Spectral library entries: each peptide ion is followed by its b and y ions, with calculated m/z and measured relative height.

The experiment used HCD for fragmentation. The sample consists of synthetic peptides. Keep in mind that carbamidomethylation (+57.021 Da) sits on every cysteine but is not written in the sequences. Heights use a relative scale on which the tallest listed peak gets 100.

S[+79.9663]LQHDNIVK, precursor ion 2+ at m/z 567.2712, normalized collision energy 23
(987.4296 76%) [b8]|(888.3611 46%) [b7]|(853.4526 20%) [y7]|(775.2770 11%) [b6]|(725.3940 100%) [y6]|(661.2341 25%) [b5]|(588.3351 30%) [y5]|(483.7720 43%) [y8^2]|(473.3082 29%) [y4]|(427.2299 43%) [y7^2]
(409.1483 12%) [b3]|(246.1812 36%) [y2]|(147.1128 70%) [y1]

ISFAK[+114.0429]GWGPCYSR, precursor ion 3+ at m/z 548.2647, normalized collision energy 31
(1295.5950 3%) [y10]|(1224.5579 8%) [y9]|(982.4200 98%) [y8]|(961.4890 2%) [b8]|(925.3985 31%) [y7]|(904.4676 3%) [b7]|(765.3513 31%) [y12^2]|(739.3192 100%) [y6]|(721.8353 27%) [y11^2]|(682.2977 58%) [y5]
(661.3668 3%) [b5]|(648.3011 35%) [y10^2]|(612.7826 54%) [y9^2]|(585.2449 20%) [y4]|(481.2481 2%) [b8^2]|(425.2143 20%) [y3]|(419.2289 3%) [b4]|(370.1632 20%) [y6^2]|(348.1918 3%) [b3]|(341.6525 40%) [y5^2]
(331.1870 3%) [b5^2]|(262.1510 15%) [y2]|(201.1234 35%) [b2]|(175.1190 10%) [y1]

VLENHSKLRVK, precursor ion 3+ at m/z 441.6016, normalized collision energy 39
(1110.6378 3%) [y9]|(981.5952 11%) [y8]|(867.5523 23%) [y7]|(730.4934 100%) [y6]|(643.4614 36%) [y5]|(612.3646 19%) [y10^2]|(555.8226 18%) [y9^2]|(515.3664 33%) [y4]|(491.3012 15%) [y8^2]|(434.2798 28%) [y7^2]
(402.2823 13%) [y3]|(365.7503 2%) [y6^2]|(246.1812 7%) [y2]|(213.1598 8%) [b2]|(147.1128 20%) [y1]

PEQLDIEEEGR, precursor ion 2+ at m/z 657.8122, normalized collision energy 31
(1217.5645 32%) [y10]|(1088.5219 67%) [y9]|(960.4633 76%) [y8]|(847.3792 100%) [y7]|(825.3989 1%) [b7]|(732.3522 61%) [y6]|(696.3563 4%) [b6]|(619.2682 55%) [y5]|(583.2722 25%) [b5]|(544.7646 3%) [y9^2]
(490.2256 26%) [y4]|(468.2453 13%) [b4]|(361.1830 18%) [y3]|(355.1612 94%) [b3]|(232.1404 24%) [y2]|(227.1026 83%) [b2]|(175.1190 5%) [y1]

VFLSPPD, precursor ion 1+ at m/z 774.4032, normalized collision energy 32
(447.2602 2%) [b4]|(415.1823 7%) [y4]|(360.2282 3%) [b3]|(328.1503 100%) [y3]|(247.1441 8%) [b2]|(231.0975 21%) [y2]

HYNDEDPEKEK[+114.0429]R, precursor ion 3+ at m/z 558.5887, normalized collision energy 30
(1000.3643 5%) [b8]|(900.4897 7%) [y6]|(803.4370 6%) [y5]|(774.2689 55%) [b6]|(768.8499 24%) [y11^2]|(687.3182 14%) [y10^2]|(674.3944 15%) [y4]|(659.2420 5%) [b5]|(630.2968 3%) [y9^2]|(572.7833 5%) [y8^2]
(546.2994 10%) [y3]|(530.1994 7%) [b4]|(508.2620 8%) [y7^2]|(450.7485 100%) [y6^2]|(417.2568 10%) [y2]|(337.7008 4%) [y4^2]|(301.1295 12%) [b2]|(175.1190 4%) [y1]

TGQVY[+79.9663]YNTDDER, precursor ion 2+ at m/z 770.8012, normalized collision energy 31
(1254.4674 51%) [y9]|(1237.4409 4%) [b10]|(1155.3990 100%) [y8]|(912.3694 71%) [y7]|(792.2964 2%) [b6]|(749.3060 40%) [y6]|(691.7667 2%) [y10^2]|(635.2631 20%) [y5]|(629.2331 6%) [b5]|(627.7374 9%) [y9^2]
(534.2155 12%) [y4]|(419.1885 17%) [y3]|(386.2034 15%) [b4]|(304.1616 50%) [y2]|(287.1350 71%) [b3]|(175.1190 11%) [y1]|(159.0764 14%) [b2]

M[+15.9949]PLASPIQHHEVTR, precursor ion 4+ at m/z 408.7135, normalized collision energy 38
(1019.5381 3%) [y8]|(906.4540 11%) [y7]|(778.3954 30%) [y6]|(641.3365 100%) [y5]|(613.3014 2%) [b6]|(602.3151 2%) [y10^2]|(558.7991 10%) [y9^2]|(516.2487 25%) [b5]|(510.2727 9%) [y8^2]|(504.2776 57%) [y4]
(453.7307 5%) [y7^2]|(429.2166 17%) [b4]|(401.8792 1%) [y10^3]|(389.7014 28%) [y6^2]|(375.2350 31%) [y3]|(372.8685 4%) [y9^3]|(358.1795 22%) [b3]|(321.1719 33%) [y5^2]|(276.1666 19%) [y2]|(245.0954 23%) [b2]
(175.1190 28%) [y1]

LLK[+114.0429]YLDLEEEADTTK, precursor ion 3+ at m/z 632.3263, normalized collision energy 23
(1426.6584 1%) [y12]|(1263.5951 2%) [y11]|(1231.6569 3%) [b9]|(1150.5110 8%) [y10]|(1102.6143 15%) [b8]|(1035.4840 9%) [y9]|(973.5717 27%) [b7]|(922.4000 53%) [y8]|(891.4438 14%) [y14^2]|(860.4876 50%) [b6]
(834.9018 75%) [y13^2]|(824.4092 1%) [b13^2]|(793.3574 100%) [y7]|(745.4607 15%) [b5]|(716.3719 3%) [b11^2]|(713.8328 6%) [y12^2]|(680.8534 6%) [b10^2]|(664.3148 54%) [y6]|(616.3321 12%) [b9^2]|(575.7592 3%) [y10^2]
(551.8108 18%) [b8^2]|(535.2722 40%) [y5]|(518.2457 13%) [y9^2]|(487.2895 16%) [b7^2]|(469.3133 13%) [b3]|(464.2351 18%) [y4]|(461.7036 8%) [y8^2]|(430.7475 11%) [b6^2]|(397.1823 7%) [y7^2]|(373.2340 2%) [b5^2]
(349.2082 10%) [y3]|(332.6610 1%) [y6^2]|(248.1605 5%) [y2]|(227.1754 25%) [b2]|(147.1128 4%) [y1]

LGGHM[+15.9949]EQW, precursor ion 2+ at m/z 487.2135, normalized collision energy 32
(860.3356 22%) [y7]|(769.3298 64%) [b7]|(641.2712 68%) [b6]|(512.2286 36%) [b5]|(385.1685 8%) [b7^2]|(365.1932 47%) [b4]|(321.1392 9%) [b6^2]|(205.0972 100%) [y1]|(171.1128 22%) [b2]

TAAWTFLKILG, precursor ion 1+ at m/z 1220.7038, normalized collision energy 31
(1145.6718 28%) [b10]|(1032.5876 100%) [b9]|(919.5036 15%) [b8]|(791.4086 39%) [b7]|(678.3246 39%) [b6]|(543.3865 9%) [y5]|(531.2562 26%) [b5]|(430.3024 23%) [y4]|(430.2085 16%) [b4]|(244.1292 11%) [b3]
(173.0921 4%) [b2]